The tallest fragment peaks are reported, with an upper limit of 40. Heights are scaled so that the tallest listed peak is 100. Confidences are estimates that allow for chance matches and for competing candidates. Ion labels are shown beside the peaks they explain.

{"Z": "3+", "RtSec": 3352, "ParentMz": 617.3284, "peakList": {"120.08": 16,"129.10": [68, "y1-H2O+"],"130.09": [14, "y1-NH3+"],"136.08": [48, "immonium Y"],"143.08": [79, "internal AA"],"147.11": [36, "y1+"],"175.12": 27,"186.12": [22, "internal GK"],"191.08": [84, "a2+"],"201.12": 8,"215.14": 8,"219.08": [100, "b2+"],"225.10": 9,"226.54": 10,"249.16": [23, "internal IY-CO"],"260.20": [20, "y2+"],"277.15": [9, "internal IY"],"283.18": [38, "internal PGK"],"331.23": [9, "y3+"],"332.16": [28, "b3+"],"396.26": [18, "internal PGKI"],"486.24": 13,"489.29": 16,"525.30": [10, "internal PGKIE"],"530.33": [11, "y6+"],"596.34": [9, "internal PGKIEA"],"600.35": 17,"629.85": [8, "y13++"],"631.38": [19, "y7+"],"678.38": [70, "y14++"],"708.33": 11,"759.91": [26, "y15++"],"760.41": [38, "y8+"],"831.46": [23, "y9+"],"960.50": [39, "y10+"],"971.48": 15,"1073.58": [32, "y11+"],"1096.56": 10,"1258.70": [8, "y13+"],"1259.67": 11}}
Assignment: SMIYPGKIEAETGAAAIK (high)
Mods: none | Precursor error: -1.2 ppm | Share of listed intensity explained: 84% | Cleavages seen: 13 of 17 | Source protein: DNA-directed RNA polymerase subunit beta' (rpoC, H9UF08) | Position in protein: 451-468 | Organism: Fervidobacterium pennivorans | Peptide ends: one end was not made by the enzyme

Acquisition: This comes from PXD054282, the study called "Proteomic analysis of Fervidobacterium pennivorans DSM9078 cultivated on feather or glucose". The sample originates from Fervidobacterium pennivorans DSM 9078. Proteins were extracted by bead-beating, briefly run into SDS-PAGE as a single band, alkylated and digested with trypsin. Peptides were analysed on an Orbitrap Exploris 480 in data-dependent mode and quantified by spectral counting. The sample: strain: DSM 9078; genome: CP003260. Cleaved with trypsin. The instrument used was Orbitrap Exploris 480.